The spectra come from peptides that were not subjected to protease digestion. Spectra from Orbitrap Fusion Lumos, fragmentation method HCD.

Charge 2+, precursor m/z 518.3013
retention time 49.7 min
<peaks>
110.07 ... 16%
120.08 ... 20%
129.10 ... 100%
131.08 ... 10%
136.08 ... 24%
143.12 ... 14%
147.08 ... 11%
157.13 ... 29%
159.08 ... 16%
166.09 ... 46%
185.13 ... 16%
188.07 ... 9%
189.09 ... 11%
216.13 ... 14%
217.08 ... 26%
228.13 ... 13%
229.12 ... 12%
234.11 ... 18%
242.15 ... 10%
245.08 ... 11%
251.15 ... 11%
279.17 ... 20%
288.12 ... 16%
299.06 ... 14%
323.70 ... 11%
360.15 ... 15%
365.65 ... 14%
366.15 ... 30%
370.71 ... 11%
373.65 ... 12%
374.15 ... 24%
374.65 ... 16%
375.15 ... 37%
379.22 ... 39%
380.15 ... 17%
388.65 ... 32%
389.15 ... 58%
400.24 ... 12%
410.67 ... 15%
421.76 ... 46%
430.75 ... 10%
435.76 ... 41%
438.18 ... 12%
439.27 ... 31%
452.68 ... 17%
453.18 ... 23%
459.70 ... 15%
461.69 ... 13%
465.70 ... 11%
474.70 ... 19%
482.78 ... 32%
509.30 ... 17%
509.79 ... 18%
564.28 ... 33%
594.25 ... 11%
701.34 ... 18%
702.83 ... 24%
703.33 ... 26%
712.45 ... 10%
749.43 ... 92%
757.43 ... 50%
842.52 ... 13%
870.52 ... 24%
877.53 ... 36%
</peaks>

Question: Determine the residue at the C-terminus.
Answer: It is phenylalanine (F).

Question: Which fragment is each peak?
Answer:
y6	749.43
b7	757.43
y1	166.09
b8^2	435.76
b7^2	379.22
y7	877.53
y8^2	482.78
y7^2	439.27
b8	870.52
imm. F	120.08
y2	279.17
p-NH3^2	509.79
p-H2O^2	509.30
b2	159.08
a8	842.52
b7-NH3^2	370.71
a2	131.08
y7-NH3^2	430.75

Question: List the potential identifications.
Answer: ASKSRVQLF, confident, 99%